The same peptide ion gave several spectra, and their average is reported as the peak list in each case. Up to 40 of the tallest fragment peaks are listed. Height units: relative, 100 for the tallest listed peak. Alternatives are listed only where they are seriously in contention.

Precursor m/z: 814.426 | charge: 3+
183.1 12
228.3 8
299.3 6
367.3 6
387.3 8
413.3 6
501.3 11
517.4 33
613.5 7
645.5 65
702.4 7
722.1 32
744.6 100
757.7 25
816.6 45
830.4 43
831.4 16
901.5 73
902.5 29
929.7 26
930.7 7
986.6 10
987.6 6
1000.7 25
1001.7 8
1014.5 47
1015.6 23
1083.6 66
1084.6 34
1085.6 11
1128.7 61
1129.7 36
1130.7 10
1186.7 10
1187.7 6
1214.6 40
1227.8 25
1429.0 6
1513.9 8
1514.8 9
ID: NRDDAEEAISLVEALAVQLTQR - 99%
Modified residues: none; Chemical formula: C102H173N31O38; Calculated monoisotopic mass: 2440.2558 Da; Explained intensity: 80%
Fragment annotation: {"744.6": "y6", "901.5": "b8", "1083.6": "b10-H2O", "645.5": "y5", "1128.7": "y10", "1014.5": "b9", "830.4": "b7", "1214.6": "b11", "1129.7": "y10 13C", "1084.6": "b10-H2O 13C", "517.4": "y4", "722.1": "b13++", "902.5": "b8 13C", "757.7": "b14++", "1227.8": "y11", "1015.6": "b9 13C", "831.4": "b7 13C", "501.3": "b4", "1186.7": "a11", "986.6": "a9", "1514.8": "b14 13C", "387.3": "y3-NH3", "1513.9": "b14"}

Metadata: Sample origin: Zea mays. Tandem mass spectra were obtained by HCD. Low-resolution MS/MS; allow 0.5 m/z on fragment masses.